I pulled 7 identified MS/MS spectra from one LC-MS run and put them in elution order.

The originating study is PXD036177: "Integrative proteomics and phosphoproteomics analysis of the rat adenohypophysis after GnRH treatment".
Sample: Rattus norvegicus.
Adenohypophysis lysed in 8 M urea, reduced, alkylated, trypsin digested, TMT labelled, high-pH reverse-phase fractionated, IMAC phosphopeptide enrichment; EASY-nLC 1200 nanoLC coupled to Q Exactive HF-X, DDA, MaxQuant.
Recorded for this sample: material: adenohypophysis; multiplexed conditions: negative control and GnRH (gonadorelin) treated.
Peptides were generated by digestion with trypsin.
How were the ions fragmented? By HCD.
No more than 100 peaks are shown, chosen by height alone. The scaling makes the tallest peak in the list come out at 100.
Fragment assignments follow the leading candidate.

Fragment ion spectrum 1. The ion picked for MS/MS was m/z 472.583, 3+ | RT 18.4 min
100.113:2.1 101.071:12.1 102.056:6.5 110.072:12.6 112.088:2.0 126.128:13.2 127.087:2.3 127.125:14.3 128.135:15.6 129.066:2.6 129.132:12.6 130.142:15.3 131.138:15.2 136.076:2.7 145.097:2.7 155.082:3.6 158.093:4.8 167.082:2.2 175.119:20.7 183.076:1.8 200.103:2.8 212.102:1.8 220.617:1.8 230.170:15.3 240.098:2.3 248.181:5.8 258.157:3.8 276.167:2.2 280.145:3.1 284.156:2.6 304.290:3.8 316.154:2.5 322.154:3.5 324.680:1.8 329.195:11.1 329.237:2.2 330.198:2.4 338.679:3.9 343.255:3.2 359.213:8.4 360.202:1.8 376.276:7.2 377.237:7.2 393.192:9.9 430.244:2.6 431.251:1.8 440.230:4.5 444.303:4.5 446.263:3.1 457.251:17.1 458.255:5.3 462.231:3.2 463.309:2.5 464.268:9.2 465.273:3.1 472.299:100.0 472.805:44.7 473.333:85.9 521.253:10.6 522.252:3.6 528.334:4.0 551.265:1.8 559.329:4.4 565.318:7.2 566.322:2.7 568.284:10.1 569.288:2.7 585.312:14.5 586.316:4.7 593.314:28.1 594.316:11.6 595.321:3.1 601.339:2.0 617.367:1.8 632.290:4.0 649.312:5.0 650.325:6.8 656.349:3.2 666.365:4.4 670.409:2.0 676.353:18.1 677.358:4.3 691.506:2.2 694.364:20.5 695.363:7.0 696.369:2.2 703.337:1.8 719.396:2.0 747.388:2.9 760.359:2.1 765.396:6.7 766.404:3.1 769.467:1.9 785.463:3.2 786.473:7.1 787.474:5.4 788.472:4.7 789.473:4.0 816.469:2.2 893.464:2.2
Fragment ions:
- 175.119: y1
- 276.167: y2
- 462.231: y4
- 280.145: y5++
- 703.337: y7
- 760.359: y8
- 359.213: b1
- 559.329: b3
- 158.093: y1-NH3
- 258.157: y2-H2O
- 444.303: a2
- 102.056: E immonium
- 112.088: R-NH3 immonium
- 230.170: tag ion
- 126.128: tag reporter
- 127.125: tag reporter
- 128.135: tag reporter
- 129.132: tag reporter
- 130.142: tag reporter
- 131.138: tag reporter
Call: (+229.16)-ELSPGSGPGETR (90%)
Protein: Erythrocyte membrane protein band 4.1-like 2 (Epb41l2, A0A0G2K162)

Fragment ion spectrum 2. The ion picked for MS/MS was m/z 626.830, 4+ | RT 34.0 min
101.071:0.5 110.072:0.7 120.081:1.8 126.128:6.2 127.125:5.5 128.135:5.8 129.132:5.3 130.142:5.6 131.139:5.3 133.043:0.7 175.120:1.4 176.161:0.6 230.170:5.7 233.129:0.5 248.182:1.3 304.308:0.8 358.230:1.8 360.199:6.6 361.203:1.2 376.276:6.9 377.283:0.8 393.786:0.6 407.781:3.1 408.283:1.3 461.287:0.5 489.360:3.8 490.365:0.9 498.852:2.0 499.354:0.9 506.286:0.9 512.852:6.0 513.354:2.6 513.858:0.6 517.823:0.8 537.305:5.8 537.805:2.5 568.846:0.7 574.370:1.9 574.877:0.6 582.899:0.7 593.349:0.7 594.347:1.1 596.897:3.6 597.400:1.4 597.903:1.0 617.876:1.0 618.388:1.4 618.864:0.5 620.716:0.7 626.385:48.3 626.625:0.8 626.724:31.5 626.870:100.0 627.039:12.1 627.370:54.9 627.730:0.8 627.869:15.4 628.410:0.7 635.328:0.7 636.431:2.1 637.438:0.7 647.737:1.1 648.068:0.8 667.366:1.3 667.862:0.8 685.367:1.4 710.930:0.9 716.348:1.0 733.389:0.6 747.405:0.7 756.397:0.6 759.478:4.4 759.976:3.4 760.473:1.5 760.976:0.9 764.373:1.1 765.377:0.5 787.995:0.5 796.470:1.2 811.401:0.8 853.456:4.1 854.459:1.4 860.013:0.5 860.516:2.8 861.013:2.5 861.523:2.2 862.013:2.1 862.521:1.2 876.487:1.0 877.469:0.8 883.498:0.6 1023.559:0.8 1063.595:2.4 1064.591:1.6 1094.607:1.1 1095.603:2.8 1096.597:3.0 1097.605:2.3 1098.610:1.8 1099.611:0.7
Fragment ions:
- 376.276: y1
- 489.360: y2
- 636.431: y3
- 796.470: y4
- 883.498: y5
- 506.286: y6++
- 635.328: y11+++
- 716.348: b4
- 537.305: b5++
- 667.366: b7++
- 811.401: b9++
- 618.388: int. K(+229.16)PY
- 101.071: Q immonium
- 120.081: F immonium
- 133.043: C(cam) immonium
- 230.170: tag ion
- 126.128: tag reporter
- 127.125: tag reporter
- 128.135: tag reporter
- 129.132: tag reporter
- 130.142: tag reporter
- 131.139: tag reporter
- 490.365: y2 isotope
- 537.805: b5++ isotope
- 637.438: y3 isotope
- 667.862: b7++ isotope
Call: (+229.16)-EQNDK(+229.16)PYC(+57.02)QSC(+57.02)FLK(+229.16) (98%)
Protein: Paxillin (Pxn, Q66H76)
Another precursor seems to contribute: (+229.16)-QVK(+229.16)PLPAPLDGQR [z=3] - y1 175.120, y3 360.199, y6 685.367, y8 853.456, y10 1063.595

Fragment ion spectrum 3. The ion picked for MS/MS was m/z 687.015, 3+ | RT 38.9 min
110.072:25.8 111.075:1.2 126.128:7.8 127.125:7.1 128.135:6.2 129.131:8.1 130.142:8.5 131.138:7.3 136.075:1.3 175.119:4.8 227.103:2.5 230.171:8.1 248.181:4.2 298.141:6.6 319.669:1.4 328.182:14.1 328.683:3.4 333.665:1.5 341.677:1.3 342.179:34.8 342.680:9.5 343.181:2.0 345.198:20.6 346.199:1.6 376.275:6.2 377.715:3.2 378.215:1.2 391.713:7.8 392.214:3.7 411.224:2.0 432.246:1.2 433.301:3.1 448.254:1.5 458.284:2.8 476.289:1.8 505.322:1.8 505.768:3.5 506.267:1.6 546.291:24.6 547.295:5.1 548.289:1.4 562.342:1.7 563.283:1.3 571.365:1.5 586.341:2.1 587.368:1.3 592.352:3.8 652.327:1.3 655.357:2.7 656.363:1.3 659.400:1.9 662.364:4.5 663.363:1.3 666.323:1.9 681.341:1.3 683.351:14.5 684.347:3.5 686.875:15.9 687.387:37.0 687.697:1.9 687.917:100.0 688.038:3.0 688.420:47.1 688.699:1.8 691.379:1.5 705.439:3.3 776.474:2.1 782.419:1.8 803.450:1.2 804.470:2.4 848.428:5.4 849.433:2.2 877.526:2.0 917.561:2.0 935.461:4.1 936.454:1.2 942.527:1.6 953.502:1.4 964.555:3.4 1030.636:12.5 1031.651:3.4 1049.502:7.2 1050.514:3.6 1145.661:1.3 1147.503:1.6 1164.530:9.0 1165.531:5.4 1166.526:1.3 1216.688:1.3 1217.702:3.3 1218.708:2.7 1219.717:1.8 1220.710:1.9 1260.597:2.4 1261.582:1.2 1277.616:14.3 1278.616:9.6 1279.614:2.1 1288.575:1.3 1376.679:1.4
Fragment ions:
- 175.119: y1
- 662.364: y5
- 848.428: y7
- 935.461: y8
- 1049.502: y9
- 1164.530: y10
- 1277.616: y11
- 1376.679: y12
- 432.246: b2
- 546.291: b3
- 683.351: b4
- 342.179: b4++
- 782.419: b5
- 391.713: b5++
- 448.254: b6++
- 505.768: b7++
- 1147.503: y10-NH3
- 1260.597: y11-NH3
- 666.323: b4-NH3
- 333.665: b4-NH3++
- 655.357: a4
- 681.341: parent-NH3+++
- 110.072: H immonium
- 230.171: tag ion
- 126.128: tag reporter
- 127.125: tag reporter
- 128.135: tag reporter
- 129.131: tag reporter
- 130.142: tag reporter
- 131.138: tag reporter
- 111.075: H immonium isotope
- 342.680: b4++ isotope
- 343.181: b4++ 2nd isotope
- 392.214: b5++ isotope
- 506.267: b7++ isotope
- 547.295: b3 isotope
- 656.363: a4 isotope
- 663.363: y5 isotope
- 849.433: y7 isotope
- 1050.514: y9 isotope
- 1165.531: y10 isotope
- 1166.526: y10 2nd isotope
- 1278.616: y11 isotope
- 1279.614: y11 2nd isotope
Call: (+229.16)-MANHVLDNSGEWSLTR (99%)
Protein: Dephospho-CoA kinase domain-containing protein (Dcakd, Q6AY55)

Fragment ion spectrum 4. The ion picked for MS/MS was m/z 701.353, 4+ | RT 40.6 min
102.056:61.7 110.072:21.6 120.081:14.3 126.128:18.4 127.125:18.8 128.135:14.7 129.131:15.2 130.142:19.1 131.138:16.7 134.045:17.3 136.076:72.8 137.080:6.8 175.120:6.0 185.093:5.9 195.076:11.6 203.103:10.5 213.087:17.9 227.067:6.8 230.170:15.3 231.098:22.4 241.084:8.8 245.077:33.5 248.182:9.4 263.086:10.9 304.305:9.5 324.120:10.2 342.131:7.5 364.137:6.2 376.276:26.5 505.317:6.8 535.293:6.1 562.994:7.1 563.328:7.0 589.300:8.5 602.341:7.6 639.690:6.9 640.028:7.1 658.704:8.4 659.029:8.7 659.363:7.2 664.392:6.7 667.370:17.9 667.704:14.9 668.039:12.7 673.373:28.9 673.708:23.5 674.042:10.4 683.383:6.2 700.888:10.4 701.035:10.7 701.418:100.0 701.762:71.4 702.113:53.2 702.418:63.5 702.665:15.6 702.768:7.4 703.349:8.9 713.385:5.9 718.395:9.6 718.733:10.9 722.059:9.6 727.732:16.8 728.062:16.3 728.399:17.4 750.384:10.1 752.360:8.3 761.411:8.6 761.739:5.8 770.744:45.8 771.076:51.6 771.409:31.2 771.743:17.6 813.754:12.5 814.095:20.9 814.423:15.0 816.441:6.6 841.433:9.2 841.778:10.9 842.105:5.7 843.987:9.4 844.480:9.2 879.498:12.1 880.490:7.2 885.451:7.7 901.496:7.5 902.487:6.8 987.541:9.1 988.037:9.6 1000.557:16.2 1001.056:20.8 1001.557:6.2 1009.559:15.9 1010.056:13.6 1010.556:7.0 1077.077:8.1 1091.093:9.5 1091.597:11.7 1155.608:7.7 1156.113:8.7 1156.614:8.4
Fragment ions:
- 134.045: y1
- 263.086: y2
- 364.137: y3
- 843.987: b12++
- 562.994: b12+++
- 639.690: b14+++
- 1009.559: b15++
- 673.373: b15+++
- 1091.093: b16++
- 727.732: b16+++
- 1155.608: b17++
- 770.744: b17+++
- 813.754: b18+++
- 245.077: y2-H2O
- 505.317: b2-H2O
- 1000.557: b15-H2O++
- 102.056: E immonium
- 110.072: H immonium
- 120.081: F immonium
- 136.076: Y immonium
- 230.170: tag ion
- 126.128: tag reporter
- 127.125: tag reporter
- 128.135: tag reporter
- 129.131: tag reporter
- 130.142: tag reporter
- 131.138: tag reporter
- 137.080: Y immonium isotope
- 563.328: b12+++ isotope
- 640.028: b14+++ isotope
- 673.708: b15+++ isotope
- 674.042: b15+++ 2nd isotope
- 728.062: b16+++ isotope
- 728.399: b16+++ 2nd isotope
- 771.076: b17+++ isotope
- 771.409: b17+++ 2nd isotope
- 771.743: b17+++ 3rd isotope
- 814.095: b18+++ isotope
- 814.423: b18+++ 2nd isotope
- 1001.056: b15-H2O++ isotope
- 1001.557: b15-H2O++ 2nd isotope
- 1010.056: b15++ isotope
- 1010.556: b15++ 2nd isotope
- 1091.597: b16++ isotope
- 1156.113: b17++ isotope
- 1156.614: b17++ 2nd isotope
Call: (+229.16)-HRPLPLLDRPFDETTYEETED (90%)
Protein: Serine palmitoyltransferase 2 (Sptlc2, Q3B7D2)

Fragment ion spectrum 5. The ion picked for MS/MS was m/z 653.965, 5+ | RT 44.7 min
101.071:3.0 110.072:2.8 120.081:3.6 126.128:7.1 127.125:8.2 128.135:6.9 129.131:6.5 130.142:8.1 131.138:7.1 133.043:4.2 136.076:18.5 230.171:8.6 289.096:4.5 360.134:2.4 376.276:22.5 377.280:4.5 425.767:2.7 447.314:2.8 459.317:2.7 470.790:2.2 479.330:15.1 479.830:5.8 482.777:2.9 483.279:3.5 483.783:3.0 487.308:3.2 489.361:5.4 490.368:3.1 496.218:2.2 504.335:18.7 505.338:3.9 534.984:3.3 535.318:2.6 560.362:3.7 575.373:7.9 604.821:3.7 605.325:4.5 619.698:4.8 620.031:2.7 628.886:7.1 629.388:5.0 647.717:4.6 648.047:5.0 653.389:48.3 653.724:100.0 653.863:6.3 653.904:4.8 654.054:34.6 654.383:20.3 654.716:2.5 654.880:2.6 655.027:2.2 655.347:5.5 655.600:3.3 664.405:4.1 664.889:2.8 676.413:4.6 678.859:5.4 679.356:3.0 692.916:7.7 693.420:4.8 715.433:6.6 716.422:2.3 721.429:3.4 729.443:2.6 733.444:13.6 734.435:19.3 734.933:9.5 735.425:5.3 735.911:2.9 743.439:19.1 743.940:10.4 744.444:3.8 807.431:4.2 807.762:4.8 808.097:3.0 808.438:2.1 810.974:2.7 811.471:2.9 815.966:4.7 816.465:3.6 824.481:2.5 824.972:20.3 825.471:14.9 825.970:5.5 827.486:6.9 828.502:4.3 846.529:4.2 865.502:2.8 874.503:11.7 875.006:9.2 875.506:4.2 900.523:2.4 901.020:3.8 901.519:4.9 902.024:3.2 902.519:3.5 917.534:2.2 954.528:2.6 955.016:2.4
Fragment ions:
- 376.276: y1
- 504.335: y2
- 575.373: y3
- 676.413: y4
- 733.444: y5
- 846.529: y6
- 479.330: b5++
- 628.886: b8++
- 664.405: b9++
- 692.916: b10++
- 743.439: b11++
- 824.972: b12++
- 874.503: b13++
- 954.528: b14++
- 487.308: y2-NH3
- 715.433: y5-H2O
- 716.422: y5-NH3
- 734.435: b11-H2O++
- 815.966: b12-H2O++
- 865.502: b13-H2O++
- 289.096: int. C(+57.02)Q
- 360.134: int. C(+57.02)QA
- 101.071: Q immonium
- 133.043: C(cam) immonium
- 136.076: Y immonium
- 230.171: tag ion
- 126.128: tag reporter
- 127.125: tag reporter
- 128.135: tag reporter
- 129.131: tag reporter
- 130.142: tag reporter
- 131.138: tag reporter
- 377.280: y1 isotope
- 479.830: b5++ isotope
- 505.338: y2 isotope
- 629.388: b8++ isotope
- 693.420: b10++ isotope
- 734.933: b11-H2O++ isotope
- 743.940: b11++ isotope
- 744.444: b11++ 2nd isotope
- 816.465: b12-H2O++ isotope
- 825.471: b12++ isotope
- 825.970: b12++ 2nd isotope
- 875.006: b13++ isotope
- 875.506: b13++ 2nd isotope
Call: (+229.16)-IASVK(+229.16)PSDAGTYVC(+57.02)QAQNALGTAQK(+229.16) (99%)

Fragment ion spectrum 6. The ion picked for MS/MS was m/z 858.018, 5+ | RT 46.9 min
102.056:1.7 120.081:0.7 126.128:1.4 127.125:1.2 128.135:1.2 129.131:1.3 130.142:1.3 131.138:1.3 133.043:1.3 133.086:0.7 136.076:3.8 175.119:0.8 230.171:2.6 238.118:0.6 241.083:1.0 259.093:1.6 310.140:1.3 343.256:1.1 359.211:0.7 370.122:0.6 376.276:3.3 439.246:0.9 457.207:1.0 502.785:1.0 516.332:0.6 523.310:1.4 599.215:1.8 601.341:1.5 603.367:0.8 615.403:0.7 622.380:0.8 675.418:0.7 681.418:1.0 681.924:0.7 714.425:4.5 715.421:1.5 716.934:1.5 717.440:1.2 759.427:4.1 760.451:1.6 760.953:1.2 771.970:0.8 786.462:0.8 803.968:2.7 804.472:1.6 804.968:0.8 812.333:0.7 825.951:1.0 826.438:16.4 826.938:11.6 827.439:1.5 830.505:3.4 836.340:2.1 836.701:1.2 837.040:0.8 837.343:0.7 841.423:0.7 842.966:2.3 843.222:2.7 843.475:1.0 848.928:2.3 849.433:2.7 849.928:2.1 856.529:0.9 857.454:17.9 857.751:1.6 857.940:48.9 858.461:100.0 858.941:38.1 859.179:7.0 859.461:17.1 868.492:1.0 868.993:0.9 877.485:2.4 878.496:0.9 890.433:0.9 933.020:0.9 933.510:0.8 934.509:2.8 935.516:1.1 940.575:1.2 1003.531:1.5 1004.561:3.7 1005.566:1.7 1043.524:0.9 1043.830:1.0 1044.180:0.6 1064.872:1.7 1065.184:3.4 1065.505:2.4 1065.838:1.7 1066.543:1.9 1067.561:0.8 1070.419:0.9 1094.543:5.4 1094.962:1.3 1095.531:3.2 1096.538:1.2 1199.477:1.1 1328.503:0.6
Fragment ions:
- 376.276: y1
- 523.310: y2
- 622.380: y3
- 1004.561: y7
- 502.785: y7++
- 681.418: y8++
- 716.934: y9++
- 760.451: y10++
- 803.968: y11++
- 868.492: y12++
- 933.020: y13++
- 359.211: b1
- 601.341: b3
- 714.425: b4
- 877.485: b5
- 934.509: b6
- 1094.543: b7
- 771.970: y11-CH4SO++
- 1066.543: a7
- 310.140: int. PPD
- 457.207: int. PPDF
- 516.332: int. SAK(+229.16)
- 603.367: int. SSAK(+229.16)
- 102.056: E immonium
- 120.081: F immonium
- 133.043: C(cam) immonium
- 136.076: Y immonium
- 230.171: tag ion
- 126.128: tag reporter
- 127.125: tag reporter
- 128.135: tag reporter
- 129.131: tag reporter
- 130.142: tag reporter
- 131.138: tag reporter
- 681.924: y8++ isotope
- 717.440: y9++ isotope
- 760.953: y10++ isotope
- 804.472: y11++ isotope
- 804.968: y11++ 2nd isotope
- 868.993: y12++ isotope
- 878.496: b5 isotope
- 935.516: b6 isotope
- 1005.566: y7 isotope
Call: (+229.16)-EIELYGC(+57.02)PPDFPEEEEEEEESSAK(+229.16)PGDIVM(+15.99)K(+229.16) (99%)

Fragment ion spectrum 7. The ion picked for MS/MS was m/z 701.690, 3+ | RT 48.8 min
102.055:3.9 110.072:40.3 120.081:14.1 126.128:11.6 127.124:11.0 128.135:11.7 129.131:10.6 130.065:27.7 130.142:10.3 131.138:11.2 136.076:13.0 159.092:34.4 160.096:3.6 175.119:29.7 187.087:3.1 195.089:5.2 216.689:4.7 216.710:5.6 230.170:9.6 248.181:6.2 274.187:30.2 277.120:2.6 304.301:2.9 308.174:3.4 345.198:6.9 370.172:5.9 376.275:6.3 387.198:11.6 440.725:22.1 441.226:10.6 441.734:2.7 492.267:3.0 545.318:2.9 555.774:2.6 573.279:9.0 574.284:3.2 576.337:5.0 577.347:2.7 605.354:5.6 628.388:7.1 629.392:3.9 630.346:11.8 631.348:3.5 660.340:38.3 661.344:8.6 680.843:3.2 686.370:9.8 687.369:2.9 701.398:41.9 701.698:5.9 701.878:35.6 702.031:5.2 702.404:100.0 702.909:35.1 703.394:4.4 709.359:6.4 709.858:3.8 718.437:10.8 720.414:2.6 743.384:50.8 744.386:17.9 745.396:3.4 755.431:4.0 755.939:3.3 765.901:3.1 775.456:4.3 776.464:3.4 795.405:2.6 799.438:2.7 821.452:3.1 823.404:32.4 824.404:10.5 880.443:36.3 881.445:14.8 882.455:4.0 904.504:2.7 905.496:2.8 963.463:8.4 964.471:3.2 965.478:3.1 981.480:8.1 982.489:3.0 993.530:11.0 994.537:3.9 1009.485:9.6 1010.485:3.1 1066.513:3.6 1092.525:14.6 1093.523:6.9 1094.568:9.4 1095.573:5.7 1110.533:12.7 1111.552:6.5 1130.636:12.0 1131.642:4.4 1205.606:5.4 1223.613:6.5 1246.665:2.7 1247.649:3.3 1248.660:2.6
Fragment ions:
- 175.119: y1
- 387.198: y3
- 573.279: y4
- 686.370: y5
- 743.384: y6
- 880.443: y7
- 440.725: y7++
- 993.530: y8
- 1094.568: y9
- 345.198: b1
- 545.318: b3
- 660.340: b4
- 823.404: b5
- 1009.485: b6
- 1110.533: b7
- 1223.613: b8
- 680.843: b9++
- 709.359: b10++
- 765.901: b11++
- 370.172: y3-NH3
- 1092.525: b7-H2O
- 1205.606: b8-H2O
- 795.405: a5
- 195.089: int. HG
- 308.174: int. IHG
- 110.072: H immonium
- 136.076: Y immonium
- 159.092: W immonium
- 230.170: tag ion
- 126.128: tag reporter
- 127.124: tag reporter
- 128.135: tag reporter
- 129.131: tag reporter
- 130.142: tag reporter
- 131.138: tag reporter
- 160.096: W immonium isotope
- 441.226: y7++ isotope
- 574.284: y4 isotope
- 661.344: b4 isotope
- 687.369: y5 isotope
- 709.858: b10++ isotope
- 744.386: y6 isotope
- 745.396: y6 2nd isotope
- 824.404: b5 isotope
- 881.445: y7 isotope
- 882.455: y7 2nd isotope
- 994.537: y8 isotope
- 1010.485: b6 isotope
- 1093.523: b7-H2O isotope
- 1095.573: y9 isotope
Call: (+229.16)-DSLDYWTIHGLWPDR (99%)